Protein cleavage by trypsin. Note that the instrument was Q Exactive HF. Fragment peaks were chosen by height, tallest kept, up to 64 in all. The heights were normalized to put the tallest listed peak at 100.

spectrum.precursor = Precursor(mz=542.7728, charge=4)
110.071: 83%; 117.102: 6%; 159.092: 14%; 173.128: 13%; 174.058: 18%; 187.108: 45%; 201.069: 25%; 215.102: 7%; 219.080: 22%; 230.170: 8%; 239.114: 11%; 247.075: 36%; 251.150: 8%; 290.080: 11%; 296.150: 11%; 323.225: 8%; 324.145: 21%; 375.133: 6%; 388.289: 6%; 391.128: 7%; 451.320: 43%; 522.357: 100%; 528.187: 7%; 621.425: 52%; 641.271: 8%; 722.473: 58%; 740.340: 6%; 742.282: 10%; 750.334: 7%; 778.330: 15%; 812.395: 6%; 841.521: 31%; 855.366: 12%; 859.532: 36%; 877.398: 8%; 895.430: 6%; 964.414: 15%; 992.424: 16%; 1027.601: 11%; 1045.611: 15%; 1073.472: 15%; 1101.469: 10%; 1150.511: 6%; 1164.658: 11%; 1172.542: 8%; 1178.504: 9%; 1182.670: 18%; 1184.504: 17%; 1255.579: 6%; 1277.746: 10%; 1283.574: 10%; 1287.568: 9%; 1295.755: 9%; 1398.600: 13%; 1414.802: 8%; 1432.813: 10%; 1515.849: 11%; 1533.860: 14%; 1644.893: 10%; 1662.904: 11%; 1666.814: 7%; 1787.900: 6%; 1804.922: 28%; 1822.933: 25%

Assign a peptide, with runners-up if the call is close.
  MDVC[Carbamidomethyl]ETHLHWHTVAK[TMTpro] [0.99]

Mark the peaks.
451.320 y(1)
522.357 y(2)
621.425 y(3)
722.473 y(4)
859.532 y(5)
1045.611 y(6)
1182.670 y(7)
1295.755 y(8)
1432.813 y(9)
1533.860 y(10)
1662.904 y(11)
1822.933 y(12)
247.075 b(2)
841.521 y(5)-H2O
1027.601 y(6)-H2O
1164.658 y(7)-H2O
1277.746 y(8)-H2O
1414.802 y(9)-H2O
1515.849 y(10)-H2O
1644.893 y(11)-H2O
1804.922 y(12)-H2O
219.080 a(2)
187.108 int. DV-CO
215.102 int. DV
239.114 int. TH
251.150 int. HL
290.080 int. C[Carbamidomethyl]E
296.150 int. HW-CO
324.145 int. HW
375.133 int. DVC[Carbamidomethyl]
391.128 int. C[Carbamidomethyl]ET
528.187 int. C[Carbamidomethyl]ETH
110.071 imm. H
159.092 imm. W

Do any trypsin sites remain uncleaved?
Missed cleavages: none.